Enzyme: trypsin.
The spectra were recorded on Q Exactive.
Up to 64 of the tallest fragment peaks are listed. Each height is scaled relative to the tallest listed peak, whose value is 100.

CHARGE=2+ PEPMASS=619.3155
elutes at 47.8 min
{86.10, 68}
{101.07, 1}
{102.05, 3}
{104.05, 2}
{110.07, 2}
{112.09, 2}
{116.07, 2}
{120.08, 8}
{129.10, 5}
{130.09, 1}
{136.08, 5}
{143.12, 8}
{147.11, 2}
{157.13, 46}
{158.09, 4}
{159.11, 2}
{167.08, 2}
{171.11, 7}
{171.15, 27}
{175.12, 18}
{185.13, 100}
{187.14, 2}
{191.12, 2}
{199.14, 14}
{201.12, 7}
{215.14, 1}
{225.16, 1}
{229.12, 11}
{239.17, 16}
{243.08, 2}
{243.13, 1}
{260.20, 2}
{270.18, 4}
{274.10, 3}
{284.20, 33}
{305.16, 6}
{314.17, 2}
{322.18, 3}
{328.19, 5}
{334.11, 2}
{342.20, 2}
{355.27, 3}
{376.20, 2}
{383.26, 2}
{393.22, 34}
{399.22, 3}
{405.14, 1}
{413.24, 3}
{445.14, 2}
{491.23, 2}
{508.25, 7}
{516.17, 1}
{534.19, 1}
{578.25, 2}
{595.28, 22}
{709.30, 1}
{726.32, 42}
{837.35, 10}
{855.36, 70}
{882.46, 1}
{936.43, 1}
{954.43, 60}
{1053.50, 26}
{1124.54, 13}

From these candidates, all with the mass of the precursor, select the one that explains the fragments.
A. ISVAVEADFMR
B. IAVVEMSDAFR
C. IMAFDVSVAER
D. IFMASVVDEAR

Best fit: B

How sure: 99%
Explained peaks:
m/z 185.13: b(2)
m/z 855.36: y(7)
m/z 86.10: L/I immonium
m/z 954.43: y(8)
m/z 157.13: a(2)
m/z 726.32: y(6)
m/z 393.22: y(3)
m/z 284.20: b(3)
m/z 171.15: internal VV-28
m/z 1053.50: y(9)
m/z 595.28: y(5)
m/z 175.12: y(1)
m/z 199.14: internal VV
m/z 1124.54: y(10)
m/z 229.12: internal VE
m/z 837.35: y(7)-18
m/z 143.12: internal AV-28
m/z 120.08: F immonium
m/z 508.25: y(4)
m/z 201.12: internal VE-28
m/z 171.11: internal AV
m/z 305.16: y(2)-17
m/z 328.19: internal VVE
m/z 270.18: internal AVV
m/z 158.09: y(1)-17
m/z 322.18: y(2)
m/z 274.10: internal SDA
m/z 355.27: a(4)
m/z 399.22: internal AVVE
m/z 102.05: E immonium
m/z 376.20: y(3)-17
m/z 334.11: internal MSD
m/z 383.26: b(4)
m/z 104.05: M immonium
m/z 112.09: R-17 immonium
m/z 491.23: y(4)-17
m/z 578.25: y(5)-17
m/z 405.14: internal MSDA
m/z 709.30: y(6)-17
m/z 936.43: y(8)-18